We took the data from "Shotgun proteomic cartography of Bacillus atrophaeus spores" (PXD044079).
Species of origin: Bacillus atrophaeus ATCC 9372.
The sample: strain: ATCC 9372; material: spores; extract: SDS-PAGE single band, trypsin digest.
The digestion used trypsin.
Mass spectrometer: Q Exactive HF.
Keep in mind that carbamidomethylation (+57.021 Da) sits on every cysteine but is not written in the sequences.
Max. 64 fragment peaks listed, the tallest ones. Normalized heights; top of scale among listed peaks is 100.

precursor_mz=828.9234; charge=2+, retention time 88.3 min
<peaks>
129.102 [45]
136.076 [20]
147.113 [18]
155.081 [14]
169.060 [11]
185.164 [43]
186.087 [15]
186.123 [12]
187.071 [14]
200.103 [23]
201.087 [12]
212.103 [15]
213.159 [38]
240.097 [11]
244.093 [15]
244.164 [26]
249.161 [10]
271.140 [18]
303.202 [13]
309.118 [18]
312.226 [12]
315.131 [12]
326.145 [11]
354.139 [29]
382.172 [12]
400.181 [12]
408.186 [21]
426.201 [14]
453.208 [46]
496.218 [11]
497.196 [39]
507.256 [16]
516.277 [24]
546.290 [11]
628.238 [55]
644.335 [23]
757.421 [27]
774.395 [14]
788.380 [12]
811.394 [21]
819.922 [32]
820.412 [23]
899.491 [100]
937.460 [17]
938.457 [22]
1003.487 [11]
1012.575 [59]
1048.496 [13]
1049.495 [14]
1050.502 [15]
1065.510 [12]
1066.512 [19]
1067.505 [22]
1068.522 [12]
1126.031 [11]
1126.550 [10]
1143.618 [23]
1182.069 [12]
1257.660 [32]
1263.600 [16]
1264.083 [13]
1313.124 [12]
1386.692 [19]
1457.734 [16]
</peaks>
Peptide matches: {"QAAENMIAAIQGNTPK": "almost certain, 99%"}
PTMs: none | Elemental formula: C69H117N21O24S | Explained intensity: 51% | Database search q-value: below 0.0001 | Protein match: 2-hydroxyacid dehydrogenase (BATR1942_15240, A0ABN3ZEP6) | Position in protein: 302-317 | Taxon: Bacillus atrophaeus | Neutral mass: 1655.832 Da
What each peak is:
<peaks>
129.102 [45] "y1-H2O+"
136.076 [20] "?"
147.113 [18] "y1+"
155.081 [14] "?"
169.060 [11] "?"
185.164 [43] "?"
186.087 [15] "QG internal"
186.123 [12] "?"
187.071 [14] "?"
200.103 [23] "b2+"
201.087 [12] "AE internal"
212.103 [15] "?"
213.159 [38] "?"
240.097 [11] "?"
244.093 [15] "EN internal"
244.164 [26] "y2+"
249.161 [10] "?"
271.140 [18] "b3+"
303.202 [13] "?"
309.118 [18] "?"
312.226 [12] "?"
315.131 [12] "AEN internal"
326.145 [11] "?"
354.139 [29] "?"
382.172 [12] "b4-H2O+"
400.181 [12] "b4+"
408.186 [21] "?"
426.201 [14] "?"
453.208 [46] "?"
496.218 [11] "b5-H2O+"
497.196 [39] "b5-NH3+"
507.256 [16] "?"
516.277 [24] "y5+"
546.290 [11] "?"
628.238 [55] "b6-NH3+"
644.335 [23] "y6+"
757.421 [27] "y7+"
774.395 [14] "?"
788.380 [12] "?"
811.394 [21] "?"
819.922 [32] "p-H2O++"
820.412 [23] "p-NH3++"
899.491 [100] "y9+"
937.460 [17] "?"
938.457 [22] "?"
1003.487 [11] "?"
1012.575 [59] "y10+"
1048.496 [13] "?"
1049.495 [14] "?"
1050.502 [15] "?"
1065.510 [12] "?"
1066.512 [19] "?"
1067.505 [22] "?"
1068.522 [12] "?"
1126.031 [11] "?"
1126.550 [10] "?"
1143.618 [23] "y11+"
1182.069 [12] "?"
1257.660 [32] "y12+"
1263.600 [16] "?"
1264.083 [13] "?"
1313.124 [12] "?"
1386.692 [19] "y13+"
1457.734 [16] "y14+"
</peaks>